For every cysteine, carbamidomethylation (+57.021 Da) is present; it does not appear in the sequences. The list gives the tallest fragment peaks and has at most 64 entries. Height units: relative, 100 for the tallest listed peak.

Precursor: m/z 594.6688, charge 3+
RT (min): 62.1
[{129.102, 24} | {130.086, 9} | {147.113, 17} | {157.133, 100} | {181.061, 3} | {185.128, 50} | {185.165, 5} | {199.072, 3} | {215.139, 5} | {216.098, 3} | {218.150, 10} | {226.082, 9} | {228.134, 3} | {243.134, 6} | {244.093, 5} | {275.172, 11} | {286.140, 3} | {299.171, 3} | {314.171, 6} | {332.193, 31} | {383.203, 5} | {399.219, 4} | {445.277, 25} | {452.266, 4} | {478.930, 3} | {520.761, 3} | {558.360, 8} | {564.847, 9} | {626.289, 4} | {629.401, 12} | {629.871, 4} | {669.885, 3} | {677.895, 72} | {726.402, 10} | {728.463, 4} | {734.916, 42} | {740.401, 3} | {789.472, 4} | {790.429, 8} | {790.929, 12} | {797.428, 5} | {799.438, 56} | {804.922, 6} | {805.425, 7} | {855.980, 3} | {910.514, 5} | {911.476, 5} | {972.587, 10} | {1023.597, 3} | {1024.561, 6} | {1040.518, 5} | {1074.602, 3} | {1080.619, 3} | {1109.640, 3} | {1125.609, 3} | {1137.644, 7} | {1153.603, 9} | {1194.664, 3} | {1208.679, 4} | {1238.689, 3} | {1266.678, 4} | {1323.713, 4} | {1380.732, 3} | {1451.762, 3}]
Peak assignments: 147.113 (y1), 218.150 (y2), 275.172 (y3), 332.193 (y4), 445.277 (y5), 558.360 (y6), 629.401 (y7), 728.463 (y8), 972.587 (y10), 564.847 (y11(2+)), 677.895 (y13(2+)), 734.916 (y14(2+)), 799.438 (y15(2+)), 855.980 (y16(2+)), 185.128 (b2), 314.171 (b3), 1153.603 (b10), 129.102 (y1-H2O), 130.086 (y1-NH3), 726.402 (y14-NH3(2+)), 790.429 (y15-H2O(2+)), 790.929 (y15-NH3(2+)), 157.133 (a2), 1125.609 (a10), 215.139 (int LE-CO), 216.098 (int EN-CO), 226.082 (int EN-H2O), 228.134 (int IGG), 243.134 (int LE), 244.093 (int EN), 299.171 (int IGGA), 383.203 (int PER)
Leading candidate: ALENPERPFVAIIGGAK, 99%
Calculated monoisotopic mass: 1780.9836 Da
Precursor mass error: +0.6 ppm
Cleavages seen: 14 of 16
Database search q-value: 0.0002

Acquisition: Digestion: trypsin. Instrument = Orbitrap Exploris 480; fragmentation = HCD.